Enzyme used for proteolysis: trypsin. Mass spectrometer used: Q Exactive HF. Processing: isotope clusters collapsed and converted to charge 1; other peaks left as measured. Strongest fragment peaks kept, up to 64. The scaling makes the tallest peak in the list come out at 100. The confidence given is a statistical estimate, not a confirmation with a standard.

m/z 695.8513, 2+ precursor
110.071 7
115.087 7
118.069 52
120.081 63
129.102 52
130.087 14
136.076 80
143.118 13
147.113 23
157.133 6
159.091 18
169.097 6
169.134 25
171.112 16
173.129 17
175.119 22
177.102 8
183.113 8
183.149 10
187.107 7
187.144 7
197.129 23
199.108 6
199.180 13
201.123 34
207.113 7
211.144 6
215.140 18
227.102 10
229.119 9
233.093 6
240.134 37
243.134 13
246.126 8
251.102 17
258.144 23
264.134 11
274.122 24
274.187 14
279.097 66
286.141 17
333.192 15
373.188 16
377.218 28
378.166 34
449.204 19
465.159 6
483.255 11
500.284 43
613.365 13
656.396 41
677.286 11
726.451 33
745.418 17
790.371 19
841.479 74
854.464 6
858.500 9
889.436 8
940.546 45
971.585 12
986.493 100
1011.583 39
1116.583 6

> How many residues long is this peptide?
A total of 12 residues.

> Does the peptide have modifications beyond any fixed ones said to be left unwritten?
None to report.

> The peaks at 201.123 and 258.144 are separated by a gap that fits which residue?
Measured gap 57.021 versus residue mass 57.021: a match to glycine (G).

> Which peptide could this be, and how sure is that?
ISGFPVIDDNWK
Match probability: 99%

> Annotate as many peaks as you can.
Imm-F: 120.081
y1-H2O+: 129.102
y1-NH3+: 130.087
y1+: 147.113
Imm-W: 159.091
a2+: 173.129
b2-H2O+: 183.113
b2+: 201.123
b3-H2O+: 240.134
b3+: 258.144
y2+: 333.192
y5+: 677.286
y6+: 790.371
y7+: 889.436
y8+: 986.493

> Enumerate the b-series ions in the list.
b2 and b3.

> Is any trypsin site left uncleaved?
No missed cleavages.